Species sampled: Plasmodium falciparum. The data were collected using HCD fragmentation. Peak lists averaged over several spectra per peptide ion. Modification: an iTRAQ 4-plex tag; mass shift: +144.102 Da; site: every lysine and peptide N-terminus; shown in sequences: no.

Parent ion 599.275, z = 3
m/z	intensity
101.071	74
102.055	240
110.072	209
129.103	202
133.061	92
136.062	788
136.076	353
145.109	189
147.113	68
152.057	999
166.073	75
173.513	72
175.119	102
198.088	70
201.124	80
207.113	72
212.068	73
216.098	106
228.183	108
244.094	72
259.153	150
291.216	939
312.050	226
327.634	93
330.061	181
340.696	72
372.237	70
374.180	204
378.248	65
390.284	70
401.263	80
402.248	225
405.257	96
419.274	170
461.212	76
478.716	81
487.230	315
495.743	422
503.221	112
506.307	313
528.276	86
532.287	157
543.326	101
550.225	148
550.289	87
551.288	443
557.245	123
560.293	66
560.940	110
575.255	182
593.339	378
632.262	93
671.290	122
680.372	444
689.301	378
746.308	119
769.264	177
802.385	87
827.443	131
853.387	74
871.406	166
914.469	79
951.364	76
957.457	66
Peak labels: 101.071 = imm. Q, 145.109 = tag ion, 259.153 = b1, 291.216 = y1, 374.180 = b2, 401.263 = y2-H2O, 402.248 = y2-NH3, 419.274 = y2, 461.212 = b3, 506.307 = y3, 557.245 = b4-H2O, 575.255 = b4, 593.339 = y4, 671.290 = b5-H2O, 680.372 = y5, 689.301 = b5, 802.385 = b6, 827.443 = y6, 871.406 = b7-H3PO4, 951.364 = b7-H2O
Peptide: NDSNNLS[+79.9663]FSSSQK
Assignment confidence: very likely
Modified residues: phosphorylation on S7
Elemental formula: C65[13C]6H115N20[15N]2O30P
Theoretical neutral mass: 1794.8029 Da
Matched intensity: 38%
Backbone bonds with an ion: 12 of 12
Residues the ladder does not order: none